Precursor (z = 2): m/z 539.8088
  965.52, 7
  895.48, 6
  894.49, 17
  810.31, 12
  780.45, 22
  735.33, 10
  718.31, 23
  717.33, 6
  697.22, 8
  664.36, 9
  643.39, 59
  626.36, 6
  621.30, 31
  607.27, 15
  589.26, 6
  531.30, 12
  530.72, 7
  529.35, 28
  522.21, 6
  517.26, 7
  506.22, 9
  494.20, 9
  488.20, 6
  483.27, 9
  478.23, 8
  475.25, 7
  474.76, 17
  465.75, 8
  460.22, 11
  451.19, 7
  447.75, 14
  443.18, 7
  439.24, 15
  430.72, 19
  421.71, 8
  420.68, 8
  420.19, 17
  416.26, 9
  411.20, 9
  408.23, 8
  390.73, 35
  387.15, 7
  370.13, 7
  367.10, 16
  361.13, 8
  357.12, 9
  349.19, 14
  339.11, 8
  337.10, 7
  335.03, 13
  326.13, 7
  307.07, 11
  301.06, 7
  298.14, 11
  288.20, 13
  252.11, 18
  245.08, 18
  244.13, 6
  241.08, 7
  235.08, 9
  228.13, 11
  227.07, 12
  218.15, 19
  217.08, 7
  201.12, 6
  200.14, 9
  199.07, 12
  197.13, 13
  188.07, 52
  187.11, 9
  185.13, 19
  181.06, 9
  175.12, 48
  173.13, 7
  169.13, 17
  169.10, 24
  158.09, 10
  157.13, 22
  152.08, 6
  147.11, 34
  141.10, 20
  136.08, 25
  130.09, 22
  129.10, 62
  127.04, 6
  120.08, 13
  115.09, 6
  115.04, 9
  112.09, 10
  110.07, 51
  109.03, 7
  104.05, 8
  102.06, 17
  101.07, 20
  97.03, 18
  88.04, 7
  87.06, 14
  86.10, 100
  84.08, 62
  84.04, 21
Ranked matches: {"LANHNLQLR": "firm"}
Mods: none
Explained intensity: 37%
Backbone bonds with an ion: 8 of 8
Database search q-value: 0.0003
Source protein: TMEM205-like domain-containing protein (PF3D7_1237700, Q8I546)
Residues: 123-131
Organism: Plasmodium falciparum
Neutral mass: 1077.603 Da
Explained peaks:
86.10: immonium L/I
643.39: y(5)
110.07: immonium H
175.12: y(1)
390.73: y(6)++
529.35: y(4)
780.45: y(6)
157.13: a(2)
84.04: immonium Q-NH3
101.07: immonium Q
185.13: b(2)
474.76: y(8)-NH3++
894.49: y(7)
439.24: y(7)-NH3++
447.75: y(7)++
87.06: immonium N
288.20: y(2)
531.30: parent-NH3++
158.09: y(1)-NH3
112.09: immonium R-NH3
483.27: y(8)++
416.26: y(3)
965.52: y(8)
626.36: y(5)-NH3

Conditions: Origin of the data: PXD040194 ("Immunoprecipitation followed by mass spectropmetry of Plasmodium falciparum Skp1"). Sample species: Plasmodium falciparum 3D7. Protease for the digest: trypsin. Recorded with HCD fragmentation (instrument: Q Exactive HF).